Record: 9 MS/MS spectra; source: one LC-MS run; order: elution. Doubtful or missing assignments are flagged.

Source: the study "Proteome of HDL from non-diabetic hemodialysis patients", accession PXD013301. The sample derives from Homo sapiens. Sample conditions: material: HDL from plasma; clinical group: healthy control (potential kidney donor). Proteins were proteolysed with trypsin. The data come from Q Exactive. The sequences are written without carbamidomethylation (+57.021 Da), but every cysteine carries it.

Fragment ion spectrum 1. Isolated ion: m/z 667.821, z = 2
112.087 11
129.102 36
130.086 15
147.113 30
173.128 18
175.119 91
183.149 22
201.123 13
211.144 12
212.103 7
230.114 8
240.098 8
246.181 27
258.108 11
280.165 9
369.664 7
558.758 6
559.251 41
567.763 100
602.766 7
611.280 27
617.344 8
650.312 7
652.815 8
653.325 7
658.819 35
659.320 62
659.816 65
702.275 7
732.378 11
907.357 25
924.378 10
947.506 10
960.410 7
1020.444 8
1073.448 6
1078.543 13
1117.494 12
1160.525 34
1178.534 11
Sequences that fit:
- LSPLGEEM(+31.99)RDR (prob. 85%)
Marked peaks:
112.087 11 imm R-NH3
129.102 36 ?
130.086 15 ?
147.113 30 ?
173.128 18 a2
175.119 91 y1
183.149 22 int(PL-CO)
201.123 13 b2
211.144 12 int(PL)
212.103 7 ?
230.114 8 ?
240.098 8 ?
246.181 27 ?
258.108 11 ?
280.165 9 b3-H2O
369.664 7 y5 2+
558.758 6 y9-H2O 2+
559.251 41 y9-NH3 2+
567.763 100 y9 2+
602.766 7 y10-NH3 2+
611.280 27 y10 2+
617.344 8 ?
650.312 7 ?
652.815 8 ?
653.325 7 ?
658.819 35 prec-H2O 2+
659.320 62 ?
659.816 65 ?
702.275 7 ?
732.378 11 ?
907.357 25 y7-NH3
924.378 10 y7
947.506 10 ?
960.410 7 ?
1020.444 8 y8-NH3
1073.448 6 ?
1078.543 13 ?
1117.494 12 y9-NH3
1160.525 34 b10
1178.534 11 ?

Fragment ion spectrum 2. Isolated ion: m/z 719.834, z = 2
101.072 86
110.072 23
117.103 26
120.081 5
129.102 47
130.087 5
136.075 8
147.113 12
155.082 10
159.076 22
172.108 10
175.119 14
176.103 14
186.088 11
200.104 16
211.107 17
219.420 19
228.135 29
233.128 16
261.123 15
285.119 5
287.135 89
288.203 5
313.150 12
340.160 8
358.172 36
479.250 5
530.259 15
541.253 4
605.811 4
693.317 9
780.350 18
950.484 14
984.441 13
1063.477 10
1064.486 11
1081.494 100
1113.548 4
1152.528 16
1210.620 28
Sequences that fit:
- TGQAPGFSYTD(-18.01)ANK (prob. 45%)
- TGQAPGFSYT(-18.01)DANK (prob. 40%)
The site of the modification is ambiguous.
Marked peaks for the first candidate:
101.072 86 imm Q
110.072 23 ?
117.103 26 ?
120.081 5 imm F
129.102 47 y1-H2O
130.087 5 y1-NH3
136.075 8 imm Y
147.113 12 y1
155.082 10 int(PG)
159.076 22 b2
172.108 10 int(QA-CO)
175.119 14 ?
176.103 14 ?
186.088 11 int(GQ)
200.104 16 int(QA)
211.107 17 ?
219.420 19 ?
228.135 29 ?
233.128 16 ?
261.123 15 ?
285.119 5 ?
287.135 89 b3
288.203 5 ?
313.150 12 ?
340.160 8 b4-H2O
358.172 36 b4
479.250 5 ?
530.259 15 y5
541.253 4 y10 2+
605.811 4 ?
693.317 9 y6
780.350 18 y7
950.484 14 ?
984.441 13 y9
1063.477 10 y10-H2O
1064.486 11 y10-H2O iso1
1081.494 100 y10
1113.548 4 ?
1152.528 16 y11
1210.620 28 ?

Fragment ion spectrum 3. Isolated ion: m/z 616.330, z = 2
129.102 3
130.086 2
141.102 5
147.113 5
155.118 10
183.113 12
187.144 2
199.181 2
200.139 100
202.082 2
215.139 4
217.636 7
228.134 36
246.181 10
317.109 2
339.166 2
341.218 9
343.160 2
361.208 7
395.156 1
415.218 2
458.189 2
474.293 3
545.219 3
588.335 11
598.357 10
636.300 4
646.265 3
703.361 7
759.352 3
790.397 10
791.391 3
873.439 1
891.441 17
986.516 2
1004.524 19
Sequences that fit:
- NILTSN(+0.98)NIDVK (prob. 95%)
Marked peaks:
129.102 3 y1-H2O
130.086 2 y1-NH3
141.102 5 ?
147.113 5 y1
155.118 10 ?
183.113 12 ?
187.144 2 int(LT-CO)
199.181 2 ?
200.139 100 a2
202.082 2 ?
215.139 4 int(LT)
217.636 7 ?
228.134 36 b2
246.181 10 y2
317.109 2 int(SN(+0.98)N)
339.166 2 ?
341.218 9 b3
343.160 2 int(N(+0.98)NI)
361.208 7 y3
395.156 1 ?
415.218 2 ?
458.189 2 int(N(+0.98)NID)
474.293 3 y4
545.219 3 ?
588.335 11 y5
598.357 10 ?
636.300 4 ?
646.265 3 ?
703.361 7 y6
759.352 3 ?
790.397 10 y7
791.391 3 ?
873.439 1 y8-H2O
891.441 17 y8
986.516 2 y9-H2O
1004.524 19 y9

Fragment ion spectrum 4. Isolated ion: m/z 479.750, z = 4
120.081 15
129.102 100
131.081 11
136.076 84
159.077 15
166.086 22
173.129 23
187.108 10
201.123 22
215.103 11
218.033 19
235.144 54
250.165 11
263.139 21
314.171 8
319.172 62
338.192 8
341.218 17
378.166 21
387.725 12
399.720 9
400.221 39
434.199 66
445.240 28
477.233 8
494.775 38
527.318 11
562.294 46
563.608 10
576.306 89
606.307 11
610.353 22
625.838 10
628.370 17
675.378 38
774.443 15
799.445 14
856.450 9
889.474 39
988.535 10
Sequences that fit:
- VKDLATVYVDVLKDSGR plus a calcium ion in place of two protons (+37.947 Da), site not determined (prob. 90%)
Marked peaks:
120.081 15 ?
129.102 100 ?
131.081 11 ?
136.076 84 imm Y
159.077 15 ?
166.086 22 ?
173.129 23 int(TV-CO)
187.108 10 int(VD-CO)
201.123 22 int(TV)
215.103 11 int(VD)
218.033 19 ?
235.144 54 int(VY-CO)
250.165 11 ?
263.139 21 int(VY)
314.171 8 int(VDV)
319.172 62 y3
338.192 8 y6 2+
341.218 17 ?
378.166 21 int(YVD)
387.725 12 y7 2+
399.720 9 ?
400.221 39 ?
434.199 66 y4
445.240 28 y8 2+
477.233 8 int(VYVD)
494.775 38 y9 2+
527.318 11 ?
562.294 46 y5
563.608 10 y15 3+
576.306 89 y10 2+
606.307 11 y16 3+
610.353 22 ?
625.838 10 y11 2+
628.370 17 ?
675.378 38 y6
774.443 15 y7
799.445 14 ?
856.450 9 ?
889.474 39 y8
988.535 10 y9

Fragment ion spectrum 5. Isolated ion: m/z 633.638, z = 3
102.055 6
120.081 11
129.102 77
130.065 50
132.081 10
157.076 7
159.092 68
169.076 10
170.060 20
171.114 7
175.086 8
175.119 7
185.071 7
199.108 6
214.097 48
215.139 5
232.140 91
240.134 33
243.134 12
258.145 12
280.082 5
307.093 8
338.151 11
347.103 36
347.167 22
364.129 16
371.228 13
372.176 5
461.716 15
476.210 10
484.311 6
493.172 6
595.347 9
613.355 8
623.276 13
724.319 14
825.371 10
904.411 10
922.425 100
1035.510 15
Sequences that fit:
- KEDFNQTLTSNEQTSR as its M+1 isotope (prob. 70%)
Marked peaks:
102.055 6 imm E
120.081 11 imm F
129.102 77 ?
130.065 50 ?
132.081 10 ?
157.076 7 ?
159.092 68 ?
169.076 10 ?
170.060 20 ?
171.114 7 ?
175.086 8 ?
175.119 7 y1
185.071 7 ?
199.108 6 ?
214.097 48 ?
215.139 5 ?
232.140 91 ?
240.134 33 b2-H2O
243.134 12 ?
258.145 12 b2
280.082 5 ?
307.093 8 ?
338.151 11 ?
347.103 36 ?
347.167 22 ?
364.129 16 ?
371.228 13 ?
372.176 5 ?
461.716 15 y8 2+
476.210 10 ?
484.311 6 ?
493.172 6 ?
595.347 9 ?
613.355 8 ?
623.276 13 ?
724.319 14 ?
825.371 10 ?
904.411 10 y8-H2O
922.425 100 y8
1035.510 15 y9

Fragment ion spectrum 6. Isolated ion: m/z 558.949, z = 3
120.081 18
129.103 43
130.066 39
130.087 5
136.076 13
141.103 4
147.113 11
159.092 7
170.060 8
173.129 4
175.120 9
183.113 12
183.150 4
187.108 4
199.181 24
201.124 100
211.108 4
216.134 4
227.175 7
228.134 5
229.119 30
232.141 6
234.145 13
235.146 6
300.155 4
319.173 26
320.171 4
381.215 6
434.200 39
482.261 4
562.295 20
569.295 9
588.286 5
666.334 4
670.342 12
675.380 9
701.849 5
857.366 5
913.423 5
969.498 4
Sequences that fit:
- DLATVYVDVLKDSGR + an aluminium ion in place of three protons (+23.958 Da) (site open) (prob. 90%)
Marked peaks:
120.081 18 ?
129.103 43 ?
130.066 39 ?
130.087 5 ?
136.076 13 imm Y
141.103 4 ?
147.113 11 ?
159.092 7 ?
170.060 8 ?
173.129 4 ?
175.120 9 y1
183.113 12 ?
183.150 4 ?
187.108 4 ?
199.181 24 ?
201.124 100 a2
211.108 4 b2-H2O
216.134 4 ?
227.175 7 ?
228.134 5 ?
229.119 30 b2
232.141 6 y2
234.145 13 ?
235.146 6 ?
300.155 4 b3
319.173 26 y3
320.171 4 ?
381.215 6 ?
434.200 39 y4
482.261 4 b5-H2O
562.295 20 y5
569.295 9 ?
588.286 5 y10 2+
666.334 4 ?
670.342 12 ?
675.380 9 y6
701.849 5 ?
857.366 5 ?
913.423 5 ?
969.498 4 ?

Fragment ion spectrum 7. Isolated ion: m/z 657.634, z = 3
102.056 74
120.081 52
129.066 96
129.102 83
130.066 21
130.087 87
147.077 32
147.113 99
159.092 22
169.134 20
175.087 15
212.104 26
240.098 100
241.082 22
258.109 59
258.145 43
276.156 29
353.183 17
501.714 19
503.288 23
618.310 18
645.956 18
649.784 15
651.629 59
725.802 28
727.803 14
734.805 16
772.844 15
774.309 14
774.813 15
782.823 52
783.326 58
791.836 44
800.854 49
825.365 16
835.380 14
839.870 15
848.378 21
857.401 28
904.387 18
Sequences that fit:
- EQLGPVTQEFWDNLEK + a potassium ion in place of a proton (+37.956 Da) (site open) (prob. 40%)
Marked peaks:
102.056 74 a1
120.081 52 imm F
129.066 96 ?
129.102 83 y1-H2O
130.066 21 y2-NH3 2+
130.087 87 y1-NH3
147.077 32 ?
147.113 99 y1
159.092 22 imm W
169.134 20 ?
175.087 15 ?
212.104 26 ?
240.098 100 b2-H2O
241.082 22 b2-NH3
258.109 59 b2
258.145 43 y2-H2O
276.156 29 y2
353.183 17 b3-H2O
501.714 19 ?
503.288 23 y4
618.310 18 y5
645.956 18 ?
649.784 15 ?
651.629 59 prec-H2O 3+
725.802 28 ?
727.803 14 ?
734.805 16 ?
772.844 15 ?
774.309 14 ?
774.813 15 ?
782.823 52 ?
783.326 58 ?
791.836 44 ?
800.854 49 y13 2+
825.365 16 ?
835.380 14 ?
839.870 15 ?
848.378 21 ?
857.401 28 y14 2+
904.387 18 ?

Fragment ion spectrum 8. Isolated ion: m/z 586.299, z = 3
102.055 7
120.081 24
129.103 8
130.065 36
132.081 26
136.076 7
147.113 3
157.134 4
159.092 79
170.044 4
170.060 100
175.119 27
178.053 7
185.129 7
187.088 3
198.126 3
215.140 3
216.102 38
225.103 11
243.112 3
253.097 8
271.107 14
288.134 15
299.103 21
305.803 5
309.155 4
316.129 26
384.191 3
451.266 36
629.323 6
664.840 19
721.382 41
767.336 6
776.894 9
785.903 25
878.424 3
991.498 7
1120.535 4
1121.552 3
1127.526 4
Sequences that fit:
- WELALGRFW(+31.99)DYLR (prob. 85%)
Marked peaks:
102.055 7 imm E
120.081 24 imm F
129.103 8 ?
130.065 36 ?
132.081 26 ?
136.076 7 imm Y
147.113 3 ?
157.134 4 int(LA-CO)
159.092 79 imm W
170.044 4 ?
170.060 100 ?
175.119 27 y1
178.053 7 ?
185.129 7 int(LA)
187.088 3 ?
198.126 3 ?
215.140 3 ?
216.102 38 ?
225.103 11 ?
243.112 3 ?
253.097 8 ?
271.107 14 ?
288.134 15 a2
299.103 21 ?
305.803 5 ?
309.155 4 ?
316.129 26 b2
384.191 3 ?
451.266 36 y3
629.323 6 y9 2+
664.840 19 y10 2+
721.382 41 y11 2+
767.336 6 y5-NH3
776.894 9 y12-H2O 2+
785.903 25 y12 2+
878.424 3 ?
991.498 7 ?
1120.535 4 ?
1121.552 3 ?
1127.526 4 y8-NH3

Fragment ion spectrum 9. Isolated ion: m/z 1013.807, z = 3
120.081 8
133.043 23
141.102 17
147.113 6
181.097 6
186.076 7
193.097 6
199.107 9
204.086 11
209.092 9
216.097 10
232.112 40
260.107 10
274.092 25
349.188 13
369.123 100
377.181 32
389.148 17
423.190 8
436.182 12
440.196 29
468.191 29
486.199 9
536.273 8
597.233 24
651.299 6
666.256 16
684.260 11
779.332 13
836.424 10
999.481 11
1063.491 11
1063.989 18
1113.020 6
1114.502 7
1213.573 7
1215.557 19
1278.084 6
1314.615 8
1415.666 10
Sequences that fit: unassigned